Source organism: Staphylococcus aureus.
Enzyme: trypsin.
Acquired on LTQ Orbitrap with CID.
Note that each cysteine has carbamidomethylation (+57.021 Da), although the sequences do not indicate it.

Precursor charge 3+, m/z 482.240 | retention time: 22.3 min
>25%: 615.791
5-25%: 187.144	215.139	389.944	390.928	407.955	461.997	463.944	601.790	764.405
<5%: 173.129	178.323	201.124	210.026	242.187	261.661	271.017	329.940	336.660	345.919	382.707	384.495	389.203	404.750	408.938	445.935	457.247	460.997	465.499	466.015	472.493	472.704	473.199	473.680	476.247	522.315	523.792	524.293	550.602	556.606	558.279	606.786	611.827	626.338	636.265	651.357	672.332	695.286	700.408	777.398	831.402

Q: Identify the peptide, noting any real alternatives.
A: TIDSDYVEPIHR 99%

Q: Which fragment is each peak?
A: {"522.315": "y4", "261.661": "y4 2+", "651.357": "y5 +E", "457.247": "y7 2+ +YV", "558.279": "y9 2+ +SD", "615.791": "y10 2+ +D", "672.332": "y11 2+ +I", "215.139": "b2 +TI", "695.286": "b6", "606.786": "y10-H2O 2+", "187.144": "a2"}

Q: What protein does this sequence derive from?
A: RNA pseudouridylate synthase (G0X96_09475, A0A6G4J332), residues 112 to 123; it is shared, with other genes numbering 4.

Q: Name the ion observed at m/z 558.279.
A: Identity of m/z 558.279: y9 2+ - the last 9 residues (SDYVEPIHR), charge 2+.

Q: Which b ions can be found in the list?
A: b2 and b6.